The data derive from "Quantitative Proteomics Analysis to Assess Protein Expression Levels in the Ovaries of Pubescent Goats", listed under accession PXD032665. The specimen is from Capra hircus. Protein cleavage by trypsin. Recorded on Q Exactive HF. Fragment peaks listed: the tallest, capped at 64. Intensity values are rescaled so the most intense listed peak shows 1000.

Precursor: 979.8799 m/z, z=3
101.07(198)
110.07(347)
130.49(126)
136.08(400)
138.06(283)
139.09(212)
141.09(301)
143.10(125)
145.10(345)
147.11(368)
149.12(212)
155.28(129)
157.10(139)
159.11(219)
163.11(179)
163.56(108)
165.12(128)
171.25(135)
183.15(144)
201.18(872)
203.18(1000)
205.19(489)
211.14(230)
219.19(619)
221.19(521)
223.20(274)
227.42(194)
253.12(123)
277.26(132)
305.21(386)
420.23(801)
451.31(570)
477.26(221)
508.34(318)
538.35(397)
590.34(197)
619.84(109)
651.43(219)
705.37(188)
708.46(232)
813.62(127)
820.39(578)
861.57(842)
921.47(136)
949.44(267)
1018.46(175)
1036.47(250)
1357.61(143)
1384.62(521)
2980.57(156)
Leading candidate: [+304.2054]-DGIDDESYGQIFK[+304.2054]PIISK[+304.2054] (confident)
Modified residues: an iTRAQ 8-plex tag on the N-terminus, an iTRAQ 8-plex tag on K13 and an iTRAQ 8-plex tag on K18; Mass error: -2.9 ppm; Intensity explained: 40%; Backbone bonds with an ion: 12 of 17; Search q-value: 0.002; Observed mass: 2936.618 Da; Stretches of unproven order: Y8-Q10, I11-K13, P14-I15
Peak annotations:
101.07(198) "Imm-Q"
110.07(347) "?"
130.49(126) "?"
136.08(400) "Imm-Y"
138.06(283) "?"
139.09(212) "?"
141.09(301) "?"
143.10(125) "?"
145.10(345) "?"
147.11(368) "?"
149.12(212) "?"
155.28(129) "?"
157.10(139) "?"
159.11(219) "?"
163.11(179) "?"
163.56(108) "?"
165.12(128) "?"
171.25(135) "?"
183.15(144) "?"
201.18(872) "?"
203.18(1000) "?"
205.19(489) "?"
211.14(230) "?"
219.19(619) "?"
221.19(521) "?"
223.20(274) "?"
227.42(194) "?"
253.12(123) "?"
277.26(132) "?"
305.21(386) "tag ion"
420.23(801) "b1"
451.31(570) "y1"
477.26(221) "b2"
508.34(318) "?"
538.35(397) "y2"
590.34(197) "b3"
619.84(109) "?"
651.43(219) "y3"
705.37(188) "b4"
708.46(232) "?"
813.62(127) "?"
820.39(578) "b5"
861.57(842) "y5"
921.47(136) "?"
949.44(267) "b6"
1018.46(175) "b7-H2O"
1036.47(250) "b7"
1357.61(143) "?"
1384.62(521) "b10"
2980.57(156) "?"